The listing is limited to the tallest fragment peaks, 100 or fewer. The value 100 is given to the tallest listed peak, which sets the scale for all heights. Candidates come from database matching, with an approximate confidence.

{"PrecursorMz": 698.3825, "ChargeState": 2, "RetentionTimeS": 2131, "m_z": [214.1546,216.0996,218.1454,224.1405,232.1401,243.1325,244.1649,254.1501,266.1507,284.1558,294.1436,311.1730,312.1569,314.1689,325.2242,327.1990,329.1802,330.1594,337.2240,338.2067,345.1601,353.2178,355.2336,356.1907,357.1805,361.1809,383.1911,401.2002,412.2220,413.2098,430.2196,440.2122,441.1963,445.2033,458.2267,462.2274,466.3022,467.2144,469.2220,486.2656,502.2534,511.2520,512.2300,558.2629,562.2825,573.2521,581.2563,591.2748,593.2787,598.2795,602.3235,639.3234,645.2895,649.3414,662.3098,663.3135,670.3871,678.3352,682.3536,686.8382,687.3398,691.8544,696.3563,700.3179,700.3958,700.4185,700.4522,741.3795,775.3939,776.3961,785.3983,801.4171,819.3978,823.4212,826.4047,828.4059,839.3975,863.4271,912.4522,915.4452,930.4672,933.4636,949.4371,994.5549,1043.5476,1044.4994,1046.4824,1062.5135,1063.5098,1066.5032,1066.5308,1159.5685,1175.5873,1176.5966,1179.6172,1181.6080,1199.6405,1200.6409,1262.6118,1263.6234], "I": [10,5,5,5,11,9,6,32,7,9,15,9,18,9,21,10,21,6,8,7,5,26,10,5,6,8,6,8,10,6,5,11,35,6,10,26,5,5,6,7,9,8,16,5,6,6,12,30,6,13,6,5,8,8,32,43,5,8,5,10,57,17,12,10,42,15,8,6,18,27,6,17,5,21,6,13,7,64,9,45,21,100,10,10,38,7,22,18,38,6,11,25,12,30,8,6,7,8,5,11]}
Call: (+26)-VAGVLETNRPDAK
Estimated confidence: tentative
Explained peaks: 254.1501 b3, 325.2242 a4, 353.2178 b4, 412.2220 y4-H2O, 466.3022 b5, 801.4171 y7, 912.4522 y8-H2O, 930.4672 y8, 1043.5476 y9, 1199.6405 y11, 1200.6409 y11 isotope

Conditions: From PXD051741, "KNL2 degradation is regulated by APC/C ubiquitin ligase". Sample source (organism): Arabidopsis thaliana. The sample: extract: IgG bead affinity purification, in-gel tryptic digest. Digestion: trypsin. Mass spectrometer used: maXis.